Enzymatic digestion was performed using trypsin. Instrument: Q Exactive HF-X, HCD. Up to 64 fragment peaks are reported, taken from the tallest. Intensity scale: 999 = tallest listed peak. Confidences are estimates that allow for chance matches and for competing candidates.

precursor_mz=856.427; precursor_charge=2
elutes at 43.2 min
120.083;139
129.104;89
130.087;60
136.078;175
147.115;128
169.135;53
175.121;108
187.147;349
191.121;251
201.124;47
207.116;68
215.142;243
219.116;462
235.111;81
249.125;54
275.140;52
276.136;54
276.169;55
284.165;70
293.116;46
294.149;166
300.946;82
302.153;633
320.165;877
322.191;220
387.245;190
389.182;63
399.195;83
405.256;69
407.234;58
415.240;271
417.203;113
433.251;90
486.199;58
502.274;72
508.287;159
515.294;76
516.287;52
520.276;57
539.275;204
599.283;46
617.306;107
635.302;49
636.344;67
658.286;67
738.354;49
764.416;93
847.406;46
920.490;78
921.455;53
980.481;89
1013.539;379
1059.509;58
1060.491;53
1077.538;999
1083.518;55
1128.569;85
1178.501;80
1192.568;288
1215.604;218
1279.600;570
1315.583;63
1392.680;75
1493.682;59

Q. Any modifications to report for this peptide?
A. Yes. What should be reported: oxidation on M14.

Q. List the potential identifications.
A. AFTISDPSEQQTLM[Oxidation]K
Confidence: 99%

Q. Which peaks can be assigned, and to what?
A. 120.083 (imm F) | 129.104 (y1-H2O) | 130.087 (y1-NH3) | 147.115 (y1) | 187.147 (internal-TI-CO) | 191.121 (a2) | 201.124 (internal-IS) | 215.142 (internal-TI) | 219.116 (b2) | 249.125 (internal-FT) | 294.149 (y2) | 302.153 (b3-H2O) | 320.165 (b3) | 405.256 (a4) | 407.234 (y3) | 415.240 (b4-H2O) | 417.203 (internal-TISD) | 433.251 (b4) | 502.274 (b5-H2O) | 508.287 (y4) | 520.276 (b5) | 539.275 (y9 2+) | 617.306 (b6-H2O) | 635.302 (b6) | 636.344 (y5) | 738.354 (y13-H2O 2+) | 764.416 (y6) | 847.406 (p-H2O 2+) | 980.481 (y8) | 1013.539 (y9-CH4SO) | 1059.509 (y9-H2O) | 1060.491 (y9-NH3) | 1077.538 (y9) | 1128.569 (y10-CH4SO) | 1192.568 (y10) | 1215.604 (y11-CH4SO) | 1279.600 (y11) | 1392.680 (y12)